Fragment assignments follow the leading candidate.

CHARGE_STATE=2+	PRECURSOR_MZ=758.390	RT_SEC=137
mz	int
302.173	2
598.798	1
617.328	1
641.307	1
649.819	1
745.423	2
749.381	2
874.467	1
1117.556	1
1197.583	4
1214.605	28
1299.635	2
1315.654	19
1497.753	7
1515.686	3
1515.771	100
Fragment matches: y5+ 617.328, y6+ +K 745.423, y7+ +E 874.467, y9+ +DQ 1117.556, y10+ +P 1214.605, y11+ +T 1315.654, b3+ +SIT 302.173, y10-NH3+ 1197.583, y10-H2O++ 598.798, y11-NH3++ 649.819, parent-H2O++ 749.381, parent+ 1515.771
Rank 1: SITPDQEKENLNK (very high)
Mods: none | Theoretical neutral mass: 1514.7577 Da | Share of listed intensity explained: 92% | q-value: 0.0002

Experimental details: The protein sample was treated with trypsin for digestion. Instrument of acquisition: timsTOF Pro.